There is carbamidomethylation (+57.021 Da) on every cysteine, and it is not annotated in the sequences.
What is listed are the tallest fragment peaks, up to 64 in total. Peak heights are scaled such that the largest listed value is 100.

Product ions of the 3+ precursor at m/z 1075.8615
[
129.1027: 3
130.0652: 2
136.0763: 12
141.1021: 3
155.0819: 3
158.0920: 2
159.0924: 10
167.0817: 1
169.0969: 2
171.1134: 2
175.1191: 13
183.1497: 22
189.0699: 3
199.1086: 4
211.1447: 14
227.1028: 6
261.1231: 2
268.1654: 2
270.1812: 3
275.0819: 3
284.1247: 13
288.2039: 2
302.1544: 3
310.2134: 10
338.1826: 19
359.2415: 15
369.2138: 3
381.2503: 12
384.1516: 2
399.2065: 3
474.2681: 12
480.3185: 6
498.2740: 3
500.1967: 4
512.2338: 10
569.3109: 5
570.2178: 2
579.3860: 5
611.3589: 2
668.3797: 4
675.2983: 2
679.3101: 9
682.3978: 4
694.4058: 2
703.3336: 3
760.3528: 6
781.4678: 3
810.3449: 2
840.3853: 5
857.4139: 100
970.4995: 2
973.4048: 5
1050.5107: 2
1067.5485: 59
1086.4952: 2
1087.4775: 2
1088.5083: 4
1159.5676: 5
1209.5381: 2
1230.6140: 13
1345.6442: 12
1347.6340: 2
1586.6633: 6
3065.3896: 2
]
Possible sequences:
- MGIPIVAVVDTNCNPEGIDYPIPGNDDAIR (very high, 98%)
Modified residues: only the fixed ones | Molecular formula: C139H221N37O47S2 | Bonds covered: 17 of 29 | Protein: Small ribosomal subunit protein uS2 (rpsB, A0AA87TEF1) | Protein positions: 179-208 | Neutral mass: 3224.563 Da
Fragment annotation: [(136.0763, "Y immonium"), (155.0819, "int PG"), (158.0920, "y(1)-NH3"), (171.1134, "int GI"), (175.1191, "y(1)"), (183.1497, "int IP-CO"), (189.0699, "b(2)"), (199.1086, "int PE-CO"), (211.1447, "int IP"), (227.1028, "int PE"), (261.1231, "int YP"), (268.1654, "int GIP"), (270.1812, "int VAV"), (275.0819, "int NC"), (284.1247, "int PEG"), (288.2039, "y(2)"), (302.1544, "b(3)"), (310.2134, "int PIV"), (359.2415, "y(3)"), (381.2503, "int GIPI"), (384.1516, "int PGND"), (399.2065, "b(4)"), (474.2681, "y(4)"), (480.3185, "int PIVAV"), (512.2338, "int PEGID"), (570.2178, "int PGNDDA"), (579.3860, "int PIVAVV"), (611.3589, "b(6)"), (675.2983, "int PEGIDY"), (682.3978, "b(7)"), (703.3336, "y(6)"), (760.3528, "y(7)"), (781.4678, "b(8)"), (840.3853, "y(8)-NH3"), (857.4139, "y(8)"), (970.4995, "y(9)"), (1067.5485, "y(10)"), (1230.6140, "y(11)"), (1345.6442, "y(12)")]

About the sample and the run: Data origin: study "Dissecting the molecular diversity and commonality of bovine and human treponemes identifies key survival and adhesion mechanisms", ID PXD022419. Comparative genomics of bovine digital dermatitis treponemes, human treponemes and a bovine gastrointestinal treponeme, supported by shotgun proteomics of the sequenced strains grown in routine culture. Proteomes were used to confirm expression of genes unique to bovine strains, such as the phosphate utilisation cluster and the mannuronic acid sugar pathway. Sample conditions: material: cell pellet. The proteins had been digested by trypsin. Note that the instrument was Q Exactive.